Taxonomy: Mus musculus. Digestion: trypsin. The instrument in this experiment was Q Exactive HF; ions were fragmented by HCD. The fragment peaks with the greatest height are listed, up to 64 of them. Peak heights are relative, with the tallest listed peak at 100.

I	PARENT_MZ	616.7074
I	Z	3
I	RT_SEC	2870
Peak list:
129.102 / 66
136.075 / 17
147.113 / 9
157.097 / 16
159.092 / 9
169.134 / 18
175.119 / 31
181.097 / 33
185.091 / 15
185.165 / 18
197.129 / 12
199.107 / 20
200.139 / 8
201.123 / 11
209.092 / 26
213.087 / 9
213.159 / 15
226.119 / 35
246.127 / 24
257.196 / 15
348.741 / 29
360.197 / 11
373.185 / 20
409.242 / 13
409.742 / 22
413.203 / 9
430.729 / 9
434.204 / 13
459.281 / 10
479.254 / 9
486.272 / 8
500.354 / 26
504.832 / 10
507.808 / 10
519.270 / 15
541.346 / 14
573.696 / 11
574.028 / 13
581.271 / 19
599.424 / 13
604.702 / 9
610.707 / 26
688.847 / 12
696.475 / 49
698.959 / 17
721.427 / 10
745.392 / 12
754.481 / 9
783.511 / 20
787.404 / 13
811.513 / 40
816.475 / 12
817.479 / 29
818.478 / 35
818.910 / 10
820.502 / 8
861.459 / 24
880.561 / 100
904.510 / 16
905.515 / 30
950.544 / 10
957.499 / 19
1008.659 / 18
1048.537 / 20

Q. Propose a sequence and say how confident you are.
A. EPPQFIKKPSPVLVLR (secure, 99%)

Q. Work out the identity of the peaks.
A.
  880.561 y8
  696.475 y6
  811.513 y14(2+)
  175.119 y1
  348.741 y6(2+)
  209.092 b2-H2O
  500.354 y4
  610.707 p-H2O(3+)
  373.185 int PQF
  783.511 y7
  199.107 a2
  581.271 b5-H2O
  1008.659 y9
  698.959 y12(2+)
  541.346 y14(3+)
  434.204 b4-H2O
  599.424 y5
  574.028 y15(3+) iso1
  573.696 y15(3+)
  950.544 b8-H2O
  504.832 y9(2+)
  754.481 y13-NH3(2+)
  486.272 int PQFI